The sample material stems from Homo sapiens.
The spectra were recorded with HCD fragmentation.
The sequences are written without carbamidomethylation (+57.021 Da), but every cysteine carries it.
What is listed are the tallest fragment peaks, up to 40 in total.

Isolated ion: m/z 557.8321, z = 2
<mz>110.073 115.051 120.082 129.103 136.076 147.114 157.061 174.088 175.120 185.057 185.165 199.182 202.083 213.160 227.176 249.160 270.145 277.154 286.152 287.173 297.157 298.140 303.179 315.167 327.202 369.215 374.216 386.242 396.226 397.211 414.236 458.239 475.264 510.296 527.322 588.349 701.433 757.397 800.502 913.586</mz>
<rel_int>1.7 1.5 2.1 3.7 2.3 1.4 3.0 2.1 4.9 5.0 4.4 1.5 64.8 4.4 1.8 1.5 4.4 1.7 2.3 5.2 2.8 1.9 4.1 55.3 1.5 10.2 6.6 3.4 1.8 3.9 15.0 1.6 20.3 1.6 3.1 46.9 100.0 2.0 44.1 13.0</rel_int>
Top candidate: SNLVIITAGAR
Estimated probability: 99%
Other possibilities: n/a
Formula: C48H87N15O15 | Monoisotopic mass: 1113.6506 Da | Precursor error: -0.9 ppm | Intensity explained: 92% | Observed mass: 1113.650 Da | Order not fixed by the main ion series: S1-N2, G9-A10
Fragment matches:
174.088  a2
175.120  y1
185.057  b2-NH3
185.165  internal LV-CO
199.182  internal II-CO
202.083  b2
213.160  internal LV
227.176  internal II
286.152  y3-NH3
287.173  a3
297.157  b3-H2O
298.140  b3-NH3
303.179  y3
315.167  b3
327.202  internal NLV
374.216  y4
386.242  a4
396.226  b4-H2O
397.211  b4-NH3
414.236  b4
458.239  y5-NH3
475.264  y5
510.296  b5-NH3
527.322  b5
588.349  y6
701.433  y7
800.502  y8
913.586  y9